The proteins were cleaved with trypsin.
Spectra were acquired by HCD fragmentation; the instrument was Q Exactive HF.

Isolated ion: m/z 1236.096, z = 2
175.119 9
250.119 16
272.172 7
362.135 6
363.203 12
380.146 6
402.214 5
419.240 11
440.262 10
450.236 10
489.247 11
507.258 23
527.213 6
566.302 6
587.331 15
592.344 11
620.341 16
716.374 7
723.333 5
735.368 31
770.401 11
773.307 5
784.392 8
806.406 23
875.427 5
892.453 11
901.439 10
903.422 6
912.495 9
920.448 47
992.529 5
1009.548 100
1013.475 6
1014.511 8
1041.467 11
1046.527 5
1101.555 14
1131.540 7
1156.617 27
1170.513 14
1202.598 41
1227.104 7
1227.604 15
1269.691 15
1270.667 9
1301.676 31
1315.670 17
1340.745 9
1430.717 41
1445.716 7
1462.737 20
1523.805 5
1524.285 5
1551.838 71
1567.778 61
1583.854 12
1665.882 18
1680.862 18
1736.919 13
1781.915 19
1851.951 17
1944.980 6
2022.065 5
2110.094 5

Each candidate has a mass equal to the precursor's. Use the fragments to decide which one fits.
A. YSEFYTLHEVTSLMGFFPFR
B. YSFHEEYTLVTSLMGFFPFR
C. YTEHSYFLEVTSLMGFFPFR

The answer is A, YSEFYTLHEVTSLMGFFPFR. The number of matched b and y ions is 19 for A, 10 for B and 12 for C.

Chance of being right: 99%
Annotation: y13 (1567.778); y12 (1430.717); y10 (1202.598); y11 (1301.676); y15 (1781.915); y14 (1680.862); y9 (1101.555); b9 (1170.513); b8 (1041.467); y6 (770.401); y3 (419.240); y7 (901.439); y1 (175.119); y13^2 (784.392); a8 (1013.475); b4 (527.213); y16 (1944.980); b3-H2O (362.135); b3 (380.146); y4 (566.302); y3-NH3 (402.214); y17^2 (1046.527); b6-H2O (773.307)